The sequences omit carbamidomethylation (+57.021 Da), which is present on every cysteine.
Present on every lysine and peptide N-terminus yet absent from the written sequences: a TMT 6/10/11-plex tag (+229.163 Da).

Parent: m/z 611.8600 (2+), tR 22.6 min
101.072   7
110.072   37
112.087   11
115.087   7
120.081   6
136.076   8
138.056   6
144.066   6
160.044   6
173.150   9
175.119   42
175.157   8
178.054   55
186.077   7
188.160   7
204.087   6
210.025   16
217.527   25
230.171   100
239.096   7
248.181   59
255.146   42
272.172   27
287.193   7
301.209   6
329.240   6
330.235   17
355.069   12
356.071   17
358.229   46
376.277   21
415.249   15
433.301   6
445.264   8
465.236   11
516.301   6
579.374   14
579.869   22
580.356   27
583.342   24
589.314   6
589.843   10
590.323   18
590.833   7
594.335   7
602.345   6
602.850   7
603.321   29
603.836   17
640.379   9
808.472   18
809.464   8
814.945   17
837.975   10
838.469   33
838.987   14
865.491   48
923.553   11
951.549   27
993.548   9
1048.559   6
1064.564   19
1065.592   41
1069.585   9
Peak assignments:
imm. Q 101.07
imm. R-NH3 112.09
y1 175.12
intact tag 230.17
y2-NH3 255.15
y2 272.17
a1 330.24
b1 358.23
b2 415.25
b4 583.34
precursor-H2O 2+ 602.85
y6 640.38
y8 808.47
b7 838.47
y9 865.49
a8 923.55
b8 951.55
Possible identities: {"QGPAPTGLPR": 0.99}
Modified residues: only the fixed ones; Formula: C51[13C]4H92N15[15N]O15; Calculated mass: 1221.7033 Da; Precursor error: +1.8 ppm; Matched intensity: 42%; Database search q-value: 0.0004; Protein match: Serine/threonine-protein kinase MRCK beta (Cdc42bpb, Q7TT49); Residues: 1622-1631; Taxon: Rattus norvegicus; Measured neutral mass: 1221.705 Da; Order not fixed by the main ion series: P3-A4, P5-G7

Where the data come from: Sample species: Rattus norvegicus. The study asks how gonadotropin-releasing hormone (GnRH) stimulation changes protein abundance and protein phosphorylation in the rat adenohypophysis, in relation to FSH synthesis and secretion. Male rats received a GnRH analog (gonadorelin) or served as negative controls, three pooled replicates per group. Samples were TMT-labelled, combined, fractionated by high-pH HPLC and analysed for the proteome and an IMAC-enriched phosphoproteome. The protein sample was treated with trypsin for digestion. The instrument was Q Exactive HF, and the fragmentation method was HCD.